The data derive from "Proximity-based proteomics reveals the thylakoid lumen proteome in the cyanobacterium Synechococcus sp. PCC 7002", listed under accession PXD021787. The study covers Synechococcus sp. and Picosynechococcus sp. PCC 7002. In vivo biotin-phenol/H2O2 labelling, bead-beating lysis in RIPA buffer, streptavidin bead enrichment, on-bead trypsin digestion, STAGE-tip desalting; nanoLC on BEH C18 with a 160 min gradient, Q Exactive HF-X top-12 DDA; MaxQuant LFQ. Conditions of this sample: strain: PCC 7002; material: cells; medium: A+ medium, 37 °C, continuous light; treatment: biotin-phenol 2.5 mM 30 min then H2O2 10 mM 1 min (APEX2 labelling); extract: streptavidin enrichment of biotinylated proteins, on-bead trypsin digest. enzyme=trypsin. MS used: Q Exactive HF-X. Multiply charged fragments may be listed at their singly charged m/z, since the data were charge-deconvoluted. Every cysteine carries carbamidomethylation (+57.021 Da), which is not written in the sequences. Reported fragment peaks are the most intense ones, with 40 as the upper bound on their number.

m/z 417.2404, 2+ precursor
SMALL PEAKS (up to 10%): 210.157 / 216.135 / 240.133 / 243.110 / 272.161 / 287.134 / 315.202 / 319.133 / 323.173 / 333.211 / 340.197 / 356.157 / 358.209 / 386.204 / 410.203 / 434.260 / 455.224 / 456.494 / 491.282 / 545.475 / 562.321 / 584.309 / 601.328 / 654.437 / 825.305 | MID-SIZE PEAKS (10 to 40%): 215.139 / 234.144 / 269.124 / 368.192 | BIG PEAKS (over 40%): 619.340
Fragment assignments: 234.144 -> y2 +SK, 333.211 -> y3 +V, 434.260 -> y4 +T, 491.282 -> y5 +G, 562.321 -> y6 +A, 619.340 -> y7 +G, 215.139 -> b2 +TI, 272.161 -> b3 +G, 216.135 -> y2-H2O, 315.202 -> y3-H2O, 601.328 -> y7-H2O, 287.134 -> internal GAGT
First choice: TIGAGTVSK
Probability correct: 99%
PTMs: none; Explained intensity: 68%; Cleavages seen: 6 of 8; Protein match: Elongation factor Tu (tuf, B1XI63); Order not fixed by the main ion series: T1-I2, S8-K9